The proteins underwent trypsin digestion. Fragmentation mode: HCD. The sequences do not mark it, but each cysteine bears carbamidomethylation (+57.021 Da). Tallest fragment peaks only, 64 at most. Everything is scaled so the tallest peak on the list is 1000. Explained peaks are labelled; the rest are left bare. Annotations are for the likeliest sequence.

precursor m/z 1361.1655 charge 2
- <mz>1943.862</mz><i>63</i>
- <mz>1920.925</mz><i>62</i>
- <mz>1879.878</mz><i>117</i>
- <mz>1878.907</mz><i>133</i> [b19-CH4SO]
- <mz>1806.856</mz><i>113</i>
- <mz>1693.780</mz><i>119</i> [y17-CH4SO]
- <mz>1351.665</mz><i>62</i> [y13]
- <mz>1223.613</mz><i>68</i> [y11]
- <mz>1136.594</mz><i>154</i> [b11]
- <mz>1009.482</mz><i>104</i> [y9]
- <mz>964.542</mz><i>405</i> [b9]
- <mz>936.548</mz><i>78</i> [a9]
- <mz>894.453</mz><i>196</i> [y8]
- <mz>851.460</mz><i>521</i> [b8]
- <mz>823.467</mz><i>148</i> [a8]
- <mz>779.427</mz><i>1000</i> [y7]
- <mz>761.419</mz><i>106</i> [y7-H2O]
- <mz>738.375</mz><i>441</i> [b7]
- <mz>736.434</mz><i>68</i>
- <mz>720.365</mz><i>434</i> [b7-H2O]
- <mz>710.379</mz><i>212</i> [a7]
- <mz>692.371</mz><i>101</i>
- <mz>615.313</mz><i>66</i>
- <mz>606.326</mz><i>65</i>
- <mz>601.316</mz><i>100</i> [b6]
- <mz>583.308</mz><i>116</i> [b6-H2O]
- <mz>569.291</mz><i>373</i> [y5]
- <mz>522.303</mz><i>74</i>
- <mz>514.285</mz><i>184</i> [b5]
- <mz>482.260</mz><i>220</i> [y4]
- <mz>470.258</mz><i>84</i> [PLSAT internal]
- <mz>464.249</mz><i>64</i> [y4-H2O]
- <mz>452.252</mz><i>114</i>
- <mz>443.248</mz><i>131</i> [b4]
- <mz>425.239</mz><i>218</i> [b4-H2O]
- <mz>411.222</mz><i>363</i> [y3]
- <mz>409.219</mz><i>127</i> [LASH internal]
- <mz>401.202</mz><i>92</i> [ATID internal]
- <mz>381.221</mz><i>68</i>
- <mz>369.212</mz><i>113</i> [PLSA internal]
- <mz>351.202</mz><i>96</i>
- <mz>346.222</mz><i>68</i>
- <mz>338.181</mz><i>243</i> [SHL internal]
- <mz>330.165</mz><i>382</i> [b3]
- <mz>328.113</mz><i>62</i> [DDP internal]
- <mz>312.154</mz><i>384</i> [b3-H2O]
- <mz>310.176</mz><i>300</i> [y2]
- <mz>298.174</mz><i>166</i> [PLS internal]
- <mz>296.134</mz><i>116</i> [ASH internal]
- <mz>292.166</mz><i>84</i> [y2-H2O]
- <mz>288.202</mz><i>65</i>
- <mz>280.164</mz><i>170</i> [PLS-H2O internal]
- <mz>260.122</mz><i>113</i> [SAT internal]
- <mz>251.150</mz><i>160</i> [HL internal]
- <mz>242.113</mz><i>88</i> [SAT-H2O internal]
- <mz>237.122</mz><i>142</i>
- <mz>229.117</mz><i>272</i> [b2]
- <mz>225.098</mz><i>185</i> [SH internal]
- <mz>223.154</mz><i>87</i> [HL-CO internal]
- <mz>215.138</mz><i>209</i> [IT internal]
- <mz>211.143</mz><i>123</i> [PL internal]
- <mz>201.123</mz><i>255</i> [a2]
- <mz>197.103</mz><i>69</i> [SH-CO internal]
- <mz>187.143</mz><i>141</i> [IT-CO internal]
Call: DITLASHLIGDM[Oxidation]SGATIDDPLSATYK
Posterior probability: 99%
Runners-up: -
Formula: C117H189N29O43S
Calculated monoisotopic mass: 2720.3215 Da
Precursor error: -1.8 ppm
Share of listed intensity explained: 89%
Backbone bonds with an ion: 18 of 25
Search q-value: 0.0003
Order not shown by the fragments: D1-I2, G10-D11, M12-S13, G14-A15, T16-I17, P20-L21, Y25-K26